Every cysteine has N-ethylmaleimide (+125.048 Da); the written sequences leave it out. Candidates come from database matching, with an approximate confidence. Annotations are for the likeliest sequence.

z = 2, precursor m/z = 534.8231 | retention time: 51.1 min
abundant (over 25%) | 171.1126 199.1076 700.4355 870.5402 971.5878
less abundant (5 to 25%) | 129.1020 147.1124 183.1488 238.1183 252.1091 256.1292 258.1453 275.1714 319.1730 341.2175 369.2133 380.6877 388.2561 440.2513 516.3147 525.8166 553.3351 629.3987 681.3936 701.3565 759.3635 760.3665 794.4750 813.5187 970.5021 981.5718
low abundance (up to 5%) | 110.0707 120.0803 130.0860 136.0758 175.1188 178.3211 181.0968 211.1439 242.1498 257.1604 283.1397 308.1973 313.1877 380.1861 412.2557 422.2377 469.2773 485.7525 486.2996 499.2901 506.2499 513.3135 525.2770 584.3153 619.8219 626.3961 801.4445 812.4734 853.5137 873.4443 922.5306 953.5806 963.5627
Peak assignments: 147.1124 = y(1) | 275.1714 = y(2) | 388.2561 = y(3) | 516.3147 = y(4) | 629.3987 = y(5) | 700.4355 = y(6) | 813.5187 = y(7) | 870.5402 = y(8) | 971.5878 = y(9) | 486.2996 = y(9)(2+) | 199.1076 = b(2) | 256.1292 = b(3) | 369.2133 = b(4) | 440.2513 = b(5) | 553.3351 = b(6) | 681.3936 = b(7) | 794.4750 = b(8) | 922.5306 = b(9) | 129.1020 = y(1)-H2O | 130.0860 = y(1)-NH3 | 257.1604 = y(2)-H2O | 258.1453 = y(2)-NH3 | 499.2901 = y(4)-NH3 | 853.5137 = y(8)-NH3 | 953.5806 = y(9)-H2O | 181.0968 = b(2)-H2O | 238.1183 = b(3)-H2O | 422.2377 = b(5)-H2O | 171.1126 = a(2) | 341.2175 = a(4) | 412.2557 = a(5) | 525.8166 = prec-H2O(2+) | 242.1498 = internal LQ | 313.1877 = internal ALQ
Best hit: PTGLALQLQK, probability 99%
PTMs: none
Chemical formula: C48H85N13O14
Calculated monoisotopic mass: 1067.6339 Da
Error: -2.1 ppm
Explained intensity: 77%
Backbone bonds with an ion: 9 of 9
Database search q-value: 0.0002
Order not fixed by the main ion series: none

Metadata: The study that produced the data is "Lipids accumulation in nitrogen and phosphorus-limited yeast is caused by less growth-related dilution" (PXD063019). Species listed for the study: Yarrowia lipolytica and Rhodotorula toruloides. The sample: strain: IFO0880; material: cells; method: label-free data-dependent acquisition, Orbitrap Fusion Lumos. Digestion: trypsin. Fragmented using HCD.